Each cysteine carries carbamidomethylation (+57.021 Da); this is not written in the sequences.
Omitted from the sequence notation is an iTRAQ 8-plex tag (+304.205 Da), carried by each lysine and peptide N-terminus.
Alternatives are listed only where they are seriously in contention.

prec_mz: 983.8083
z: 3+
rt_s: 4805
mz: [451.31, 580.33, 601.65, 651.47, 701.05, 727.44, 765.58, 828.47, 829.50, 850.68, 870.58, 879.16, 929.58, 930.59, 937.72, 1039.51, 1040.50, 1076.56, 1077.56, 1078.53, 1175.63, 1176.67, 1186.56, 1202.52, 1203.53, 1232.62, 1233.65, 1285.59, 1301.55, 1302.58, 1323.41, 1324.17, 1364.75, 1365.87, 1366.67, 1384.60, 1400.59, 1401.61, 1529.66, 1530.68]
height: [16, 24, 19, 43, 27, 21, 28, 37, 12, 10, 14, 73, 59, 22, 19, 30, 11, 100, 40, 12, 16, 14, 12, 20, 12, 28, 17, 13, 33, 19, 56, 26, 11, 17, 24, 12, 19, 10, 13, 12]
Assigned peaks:
y1 451.31
y2 580.33
b10^2 701.05
y3 727.44
b11^2 765.58
y4 828.47
y4 isotope 829.50
b14-H2O^2 879.16
y5 929.58
y5 isotope 930.59
b15^2 937.72
y6 1076.56
y6 isotope 1077.56
y7 1175.63
y7 isotope 1176.67
y8 1232.62
y8 isotope 1233.65
b10 1400.59
b10 isotope 1401.61
b11 1529.66
b11 isotope 1530.68
Peptide: WGDAGAEYVM(ox)ESTGVFTTM(ox)EK - 0.95
PTMs: oxidation on M10 and oxidation on M19; Calculated monoisotopic mass: 2948.4033 Da; Error: -0.1 ppm; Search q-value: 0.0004; Source protein: Glyceraldehyde-3-phosphate dehydrogenase (Gapdh, E9PTV9); Measured neutral mass: 2948.403 Da

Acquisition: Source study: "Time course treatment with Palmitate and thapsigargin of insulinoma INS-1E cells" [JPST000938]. This one is from Rattus rattus. The sample: material: INS-1E insulinoma cells; strain: INS-1E. Enzymatic digestion was performed using trypsin. Acquired on LTQ Orbitrap Velos with CID. Fragments were measured at unit resolution, so match them within 0.5 m/z.